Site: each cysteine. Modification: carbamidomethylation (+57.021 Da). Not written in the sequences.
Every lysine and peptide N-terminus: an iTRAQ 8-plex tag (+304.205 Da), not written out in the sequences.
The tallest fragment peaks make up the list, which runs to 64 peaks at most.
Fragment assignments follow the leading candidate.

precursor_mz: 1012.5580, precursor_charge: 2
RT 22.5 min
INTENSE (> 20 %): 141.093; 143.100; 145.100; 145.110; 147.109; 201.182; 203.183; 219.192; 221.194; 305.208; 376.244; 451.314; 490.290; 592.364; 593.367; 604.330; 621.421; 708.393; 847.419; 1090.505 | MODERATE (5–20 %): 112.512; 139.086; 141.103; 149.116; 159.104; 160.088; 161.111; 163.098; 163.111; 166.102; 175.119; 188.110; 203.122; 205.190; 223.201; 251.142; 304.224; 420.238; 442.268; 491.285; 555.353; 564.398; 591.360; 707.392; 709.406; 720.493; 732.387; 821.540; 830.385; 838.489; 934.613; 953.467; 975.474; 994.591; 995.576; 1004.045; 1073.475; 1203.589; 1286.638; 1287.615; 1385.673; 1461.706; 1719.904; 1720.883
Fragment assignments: y1 = 451.31, y2 = 564.40, y3 = 621.42, y4 = 720.49, y5 = 821.54, y6 = 934.61, b1 = 376.24, b2 = 490.29, b3 = 604.33, b4 = 732.39, b5 = 847.42, b6 = 975.47, b7 = 1090.51, b8 = 1203.59, b5-NH3 = 830.39, b7-NH3 = 1073.48, b9-H2O = 1286.64, b9-NH3 = 1287.62, b10-H2O = 1385.67, prec-NH3²⁺ = 1004.05, cleaved tag = 305.21
Top candidate: ANNQDQDLTVGIK - 0.99
Mods: only the fixed ones
Elemental formula: C72[13C]14H146N24[15N]2O29
Theoretical neutral mass: 2023.1159 Da
Precursor error: -7.2 ppm
Share of listed intensity explained: 35%
Backbone bonds with an ion: 12 of 12
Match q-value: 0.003
Source protein: Sodium/glutamate symporter (gltS, B0JTZ7)
Protein positions: 193-205
Taxon: Microcystis aeruginosa
Precursor neutral mass: 2023.101 Da

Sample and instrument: Source species: Microcystis aeruginosa. Conditions of this sample: strain: FACHB-905; material: cells; medium: BG-11 with varied phosphorus; time: 7 days; mixed conditions: phosphorus 5.4 mg/L (2 replicates), 0.054 mg/L (3 replicates), 0 mg/L (3 replicates); fraction: SCX fraction 6. Digested with trypsin. These are HCD spectra acquired on Q Exactive HF.